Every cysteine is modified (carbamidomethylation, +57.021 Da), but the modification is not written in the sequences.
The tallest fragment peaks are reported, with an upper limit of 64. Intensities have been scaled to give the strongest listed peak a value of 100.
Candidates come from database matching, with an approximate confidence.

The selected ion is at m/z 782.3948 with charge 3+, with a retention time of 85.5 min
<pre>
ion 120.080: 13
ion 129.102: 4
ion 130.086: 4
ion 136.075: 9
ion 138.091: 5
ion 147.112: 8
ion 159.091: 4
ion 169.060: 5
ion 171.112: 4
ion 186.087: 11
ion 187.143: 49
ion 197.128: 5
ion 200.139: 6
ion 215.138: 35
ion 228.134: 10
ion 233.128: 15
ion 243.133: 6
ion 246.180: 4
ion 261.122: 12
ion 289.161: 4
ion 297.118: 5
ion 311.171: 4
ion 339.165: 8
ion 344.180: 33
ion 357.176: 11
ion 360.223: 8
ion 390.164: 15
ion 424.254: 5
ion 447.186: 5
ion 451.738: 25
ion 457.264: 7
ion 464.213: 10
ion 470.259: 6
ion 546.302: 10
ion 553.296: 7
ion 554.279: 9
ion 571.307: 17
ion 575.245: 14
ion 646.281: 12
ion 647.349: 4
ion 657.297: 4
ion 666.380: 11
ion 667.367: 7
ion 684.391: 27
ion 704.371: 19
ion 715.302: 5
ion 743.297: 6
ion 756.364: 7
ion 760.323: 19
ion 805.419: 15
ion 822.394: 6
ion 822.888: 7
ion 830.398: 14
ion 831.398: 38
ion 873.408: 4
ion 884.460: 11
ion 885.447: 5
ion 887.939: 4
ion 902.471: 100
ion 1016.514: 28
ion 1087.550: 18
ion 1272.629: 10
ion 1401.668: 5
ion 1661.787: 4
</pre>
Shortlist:
- TLEINLPYEGQANPTGTWNVK - 99%
Calculated mass: 2344.1699 Da
Cleavages seen: 17 of 20
Protein match: PEFG-CTERM sorting domain-containing protein (NVIE_022810, A0A060HTW6)
Taxon: Nitrososphaera viennensis
Observed mass: 2344.163 Da
Assigned peaks: y1 +K = 147.112; y2 +V = 246.180; y3 +N = 360.223; y4 +W = 546.302; y5 +T = 647.349; y6 +G = 704.371; y7 +T = 805.419; y8 +P = 902.471; y8(2+) = 451.738; y9 +N = 1016.514; y10 +A = 1087.550; y12 +GQ = 1272.629; y13 +E = 1401.668; y15 +PY = 1661.787; y15(2+) = 831.398; y16(2+) +L = 887.939; b2 +TL = 215.138; b3 +E = 344.180; b4 +I = 457.264; b5 +N = 571.307; b6 +L = 684.391; y1-H2O = 129.102; y1-NH3 = 130.086; y8-H2O = 884.460; y8-NH3 = 885.447; y15-H2O(2+) = 822.394; y15-NH3(2+) = 822.888; b2-H2O = 197.128; b5-H2O = 553.296; b5-NH3 = 554.279; b6-H2O = 666.380; b6-NH3 = 667.367; a2 = 187.143; int(GQ) = 186.087; int(IN-CO) = 200.139; int(IN) = 228.134; int(PY-CO) = 233.128; int(LE) = 243.133; int(PY) = 261.122; int(EIN-H2O) = 339.165; int(EIN) = 357.176; int(PYE) = 390.164; int(PYEG) = 447.186; int(LEIN) = 470.259; int(PYEGQ) = 575.245; int(PYEGQA) = 646.281; int(PTGTWN) = 657.297; imm. Y = 136.075; imm. W = 159.091

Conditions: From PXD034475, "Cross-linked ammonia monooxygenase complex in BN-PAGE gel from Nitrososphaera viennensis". This one is from Nitrososphaera viennensis EN76. Sample conditions: strain: EN76; material: membrane protein complex (ammonia monooxygenase band); treatment: DSSO cross-linking; medium: freshwater medium with ammonium chloride and pyruvate, continuous culture; extract: DDM membrane extract, BN-PAGE band 7. Proteolysis was carried out with trypsin. Instrument: Q Exactive HF (fragmentation by HCD).